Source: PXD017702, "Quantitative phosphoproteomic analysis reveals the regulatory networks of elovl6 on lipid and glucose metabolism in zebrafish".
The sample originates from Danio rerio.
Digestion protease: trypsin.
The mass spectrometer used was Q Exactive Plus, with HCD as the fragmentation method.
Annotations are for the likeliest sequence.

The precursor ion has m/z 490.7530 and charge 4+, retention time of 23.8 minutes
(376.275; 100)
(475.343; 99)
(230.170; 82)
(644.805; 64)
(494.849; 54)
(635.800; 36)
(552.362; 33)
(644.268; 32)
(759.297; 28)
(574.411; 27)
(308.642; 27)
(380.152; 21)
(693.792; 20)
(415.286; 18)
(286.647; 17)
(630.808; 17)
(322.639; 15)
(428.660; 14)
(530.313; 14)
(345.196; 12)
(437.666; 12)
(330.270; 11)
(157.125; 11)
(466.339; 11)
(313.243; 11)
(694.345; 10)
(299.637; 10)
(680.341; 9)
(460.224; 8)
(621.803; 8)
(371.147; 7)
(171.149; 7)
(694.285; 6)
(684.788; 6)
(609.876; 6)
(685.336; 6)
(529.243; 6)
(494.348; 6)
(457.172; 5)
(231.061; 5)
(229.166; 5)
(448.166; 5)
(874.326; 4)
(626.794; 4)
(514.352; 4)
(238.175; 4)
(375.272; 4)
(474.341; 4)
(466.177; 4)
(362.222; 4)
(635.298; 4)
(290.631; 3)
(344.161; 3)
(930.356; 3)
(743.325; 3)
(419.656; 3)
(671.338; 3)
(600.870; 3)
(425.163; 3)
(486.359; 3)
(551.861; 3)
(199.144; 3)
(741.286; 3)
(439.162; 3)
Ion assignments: [(376.275, "y1 +K(+229.16)"), (475.343, "y2 +V"), (238.175, "y2++"), (574.411, "y3 +V"), (466.339, "y4++ +K(+229.16)"), (494.849, "y5++ +G"), (552.362, "y6++ +D"), (609.876, "y7++ +D"), (345.196, "b1 +(+229.16)-D"), (460.224, "b2 +D"), (693.792, "b8++"), (743.325, "b9++ +V"), (600.870, "y7-H2O++"), (529.243, "b3-H3PO4"), (644.268, "b4-H3PO4"), (759.297, "b5-H3PO4"), (874.326, "b6-H3PO4"), (644.805, "b8-H3PO4++"), (684.788, "b8-H2O++"), (694.345, "b9-H3PO4++"), (171.149, "internal VV-CO"), (199.144, "internal VV"), (231.061, "internal DD"), (415.286, "internal GK(+229.16)"), (514.352, "internal GK(+229.16)V"), (530.313, "internal DGK(+229.16)"), (230.170, "whole tag")]
Candidate: (+229.16)-DDS(+79.97)DDDGK(+229.16)VVK(+229.16)
Match probability: 0.99
Modified residues: a TMT 6/10/11-plex tag on the N-terminus, phosphorylation on S3, a TMT 6/10/11-plex tag on K8 and a TMT 6/10/11-plex tag on K11; Elemental formula: C71[13C]12H138N16[15N]3O32P; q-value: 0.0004; Protein's organism: Danio rerio; Order not fixed by the main ion series: S3-D4